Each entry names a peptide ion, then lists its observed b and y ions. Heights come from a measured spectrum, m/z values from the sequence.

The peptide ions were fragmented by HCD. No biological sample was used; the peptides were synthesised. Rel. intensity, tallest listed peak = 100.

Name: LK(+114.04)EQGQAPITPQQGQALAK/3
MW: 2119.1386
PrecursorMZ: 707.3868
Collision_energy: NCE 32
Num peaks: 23
147.113 22 y1
218.150 19 y2
294.179 10 y6^2
331.234 8 y3
335.680 7 b5^2
356.229 12 b2
402.271 8 y4
435.227 9 b7^2
470.764 42 y9^2
483.754 7 b8^2
485.272 8 b3
521.288 22 y10^2
587.351 16 y6
613.330 9 b4
626.356 8 y12^2
670.352 7 b5
715.410 18 y7
798.410 15 b6
843.468 9 y8
869.448 49 b7
940.521 100 y9
1041.569 32 y10
1251.706 16 y12

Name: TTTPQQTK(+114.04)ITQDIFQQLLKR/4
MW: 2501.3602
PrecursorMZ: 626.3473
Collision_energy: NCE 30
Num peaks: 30
203.103 23 b2
303.214 2 y2
329.224 1 y5^2
393.253 1 y6^2
416.298 4 y3
463.933 4 y11^3
466.787 8 y7^2
523.329 5 y8^2
529.382 5 y4
557.299 1 b9^2
580.843 13 y9^2
582.340 7 y13^3
616.023 4 y14^3
644.872 15 y10^2
657.441 8 y5
658.709 2 y15^3
695.396 52 y11^2
701.395 3 y16^3
733.746 100 y17^3
751.938 27 y12^2
767.429 61 y18^3
785.499 9 y6
873.007 9 y13^2
923.531 10 y14^2
932.568 13 y7
987.560 10 y15^2
1045.652 3 y8
1051.589 5 y16^2
1100.116 2 y17^2
1160.679 3 y9

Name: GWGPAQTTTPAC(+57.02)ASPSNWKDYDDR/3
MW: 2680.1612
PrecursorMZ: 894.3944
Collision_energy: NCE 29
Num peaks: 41
175.119 23 y1
244.108 13 b2
290.146 53 y2
301.130 10 b3
398.182 5 b4
405.173 5 y3
406.183 2 y6^2
469.219 9 b5
568.236 21 y4
597.278 7 b6
599.760 1 y9^2
648.286 22 y10^2
683.263 21 y5
691.802 9 y11^2
698.326 3 b7
727.321 5 y12^2
799.373 3 b8
807.336 20 y13^2
811.358 12 y6
842.855 4 y14^2
891.381 100 y15^2
900.421 4 b9
941.905 32 y16^2
992.429 27 y17^2
997.437 8 y7
1042.953 42 y18^2
1057.473 1 b20^2
1068.511 3 b11
1106.982 11 y19^2
1111.480 4 y8
1142.500 9 y20^2
1191.027 4 y21^2
1198.512 5 y9
1219.537 10 y22^2
1295.565 42 y10
1382.597 17 y11
1386.611 1 b14
1453.634 8 y12
1613.665 3 y13
1684.702 2 y14
1781.755 8 y15

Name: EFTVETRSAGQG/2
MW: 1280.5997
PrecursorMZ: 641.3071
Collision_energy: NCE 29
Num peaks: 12
204.098 8 y2
261.119 12 y3
277.118 30 b2
378.166 15 b3
575.290 14 y6
576.786 5 y11^2
676.337 50 y7
805.380 100 y8
904.448 46 y9
1005.496 60 y10
1021.495 8 b9
1078.516 12 b10

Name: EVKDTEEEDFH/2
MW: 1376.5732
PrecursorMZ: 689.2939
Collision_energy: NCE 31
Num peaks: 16
156.077 100 y1
229.118 6 b2
303.145 57 y2
418.172 10 y3
472.240 8 b4
547.215 11 y4
575.238 64 y9^2
624.773 19 y10^2
676.257 16 y5
702.330 4 b6
805.300 11 y6
906.348 28 y7
1021.375 54 y8
1075.443 11 b9
1149.469 20 y9
1222.511 6 b10

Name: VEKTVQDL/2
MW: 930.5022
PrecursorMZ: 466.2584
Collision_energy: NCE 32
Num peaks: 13
132.102 100 y1
229.118 48 b2
247.129 61 y2
352.203 17 y6^2
357.213 18 b3
375.187 18 y3
400.711 11 b7^2
458.261 29 b4
557.329 17 b5
685.388 20 b6
703.398 65 y6
800.415 23 b7
832.441 40 y7

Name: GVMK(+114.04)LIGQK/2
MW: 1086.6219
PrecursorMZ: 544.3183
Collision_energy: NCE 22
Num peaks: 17
147.113 22 y1
157.097 11 b2
275.171 8 y2
288.138 5 b3
332.193 65 y3
400.753 4 y6^2
445.277 28 y4
466.273 100 y7^2
515.807 23 y8^2
530.276 18 b4
558.361 25 y5
643.360 19 b5
756.444 44 b6
800.499 24 y6
813.465 7 b7
931.539 30 y7
941.524 22 b8

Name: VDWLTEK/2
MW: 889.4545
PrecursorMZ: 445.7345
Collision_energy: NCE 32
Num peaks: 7
147.113 24 y1
215.103 23 b2
276.155 27 y2
377.203 91 y3
490.287 49 y4
676.366 76 y5
791.393 100 y6